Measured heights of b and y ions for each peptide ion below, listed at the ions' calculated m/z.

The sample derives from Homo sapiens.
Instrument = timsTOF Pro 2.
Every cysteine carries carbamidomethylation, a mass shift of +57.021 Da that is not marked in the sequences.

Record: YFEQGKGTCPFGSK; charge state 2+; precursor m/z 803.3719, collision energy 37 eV
291.166|722 "y(3)";311.139|999 "b(2)";535.287|433 "y(5)";810.378|144 "b(7)";
853.387|421 "y(8)";981.482|335 "y(9)";1038.504|549 "y(10)";1071.456|375 "b(9)";
1166.562|202 "y(11)"

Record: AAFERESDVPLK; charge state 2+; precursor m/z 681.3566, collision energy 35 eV
357.250|999 "y(3)";456.318|427 "y(4)";571.345|210 "y(5)";704.336|156 "b(6)";
787.420|173 "y(7)";791.368|318 "b(7)";906.395|721 "b(8)";943.521|200 "y(8)";
1005.464|288 "b(9)";1072.563|193 "y(9)";1215.600|284 "b(11)";1219.632|542 "y(10)"

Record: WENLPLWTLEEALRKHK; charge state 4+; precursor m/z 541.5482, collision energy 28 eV
430.172|455 "b(3)";505.791|386 "y(8)++";543.256|234 "b(4)";562.333|257 "y(9)++";
612.857|999 "y(10)++";640.309|399 "b(5)";681.452|260 "y(5)";705.896|359 "y(11)++";
753.393|287 "b(6)";762.438|303 "y(12)++";881.532|195 "y(7)";939.472|389 "b(7)"

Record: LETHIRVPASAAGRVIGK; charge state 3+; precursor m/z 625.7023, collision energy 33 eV
243.134|615 "b(2)";375.716|957 "b(6)++";386.245|852 "y(8)++";425.251|889 "b(7)++";
429.761|731 "y(9)++";465.280|936 "y(10)++";473.777|857 "b(8)++";481.241|258 "b(4)";
509.296|452 "b(9)++";552.812|652 "b(10)++";563.341|452 "y(12)++";572.388|379 "y(5)";
588.330|683 "b(11)++";594.325|500 "b(5)";623.849|946 "b(12)++";629.409|494 "y(6)";
641.391|741 "y(13)++";697.933|594 "y(14)++";700.446|662 "y(7)";730.410|426 "b(14)++";
750.426|447 "b(6)";766.463|657 "y(15)++";771.484|147 "y(8)";816.986|999 "y(16)++";
836.486|358 "b(16)++";849.494|541 "b(7)";858.516|910 "y(9)";864.997|694 "b(17)++";
881.508|725 "y(17)++";929.553|137 "y(10)";1017.584|310 "b(9)";1026.605|284 "y(11)";
1104.616|520 "b(10)";1125.674|473 "y(12)";1175.653|279 "b(11)"

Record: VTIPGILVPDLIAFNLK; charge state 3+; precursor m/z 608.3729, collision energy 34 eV
521.308|404 "y(4)";592.345|323 "y(5)";694.450|717 "b(7)";705.429|868 "y(6)";
818.513|999 "y(7)";933.540|262 "y(8)";1030.593|343 "y(9)"

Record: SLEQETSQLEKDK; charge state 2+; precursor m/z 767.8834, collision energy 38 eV
458.225|999 "b(4)";519.277|978 "y(4)";632.361|937 "y(5)";760.420|687 "y(6)";
847.452|333 "y(7)";903.405|874 "b(8)";948.500|239 "y(8)";1077.542|968 "y(9)";
1334.643|375 "y(11)"

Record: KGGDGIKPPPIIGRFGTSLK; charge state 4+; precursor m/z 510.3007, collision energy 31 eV
243.145|206 "b(3)";260.197|104 "y(2)";347.229|210 "y(3)";358.172|490 "b(4)";
377.216|478 "b(8)++";415.194|310 "b(5)";425.743|237 "b(9)++";433.248|308 "y(8)++";
474.269|196 "b(10)++";489.790|235 "y(9)++";528.278|341 "b(6)";530.811|214 "b(11)++";
546.332|507 "y(10)++";587.353|204 "b(12)++";594.859|999 "y(11)++";643.385|870 "y(12)++";
652.366|155 "y(6)";656.373|247 "b(7)";691.911|685 "y(13)++";753.425|351 "b(8)";
755.959|161 "y(14)++";846.483|67 "b(17)++";850.478|327 "b(9)";865.489|180 "y(8)";
889.999|206 "b(18)++";978.573|315 "y(9)";1060.615|139 "b(11)";1091.657|129 "y(10)";
1188.710|386 "y(11)";1285.763|59 "y(12)";1691.959|18 "b(17)"

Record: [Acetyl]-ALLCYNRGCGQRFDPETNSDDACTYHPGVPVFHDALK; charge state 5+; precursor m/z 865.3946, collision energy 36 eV
340.223|501 "b(3)";365.698|95 "y(6)++";446.261|303 "y(4)";463.758|999 "y(8)++";
500.254|337 "b(4)";583.320|445 "y(5)";590.330|605 "y(11)++";730.388|246 "y(6)";
740.391|363 "y(13)++";790.915|389 "y(14)++";870.930|394 "y(15)++";877.398|420 "b(14)++";
906.448|536 "y(16)++";926.509|177 "y(8)";933.461|320 "b(7)";963.962|856 "y(17)++";
990.446|342 "b(16)++";990.483|480 "b(8)";1021.475|324 "y(18)++";1040.970|355 "b(17)++";
1064.991|501 "y(19)++";1097.991|765 "b(18)++";1122.013|363 "y(20)++";1141.507|644 "b(19)++";
1150.513|303 "b(9)";1172.537|307 "y(21)++";1179.652|631 "y(11)";1256.534|355 "b(21)++"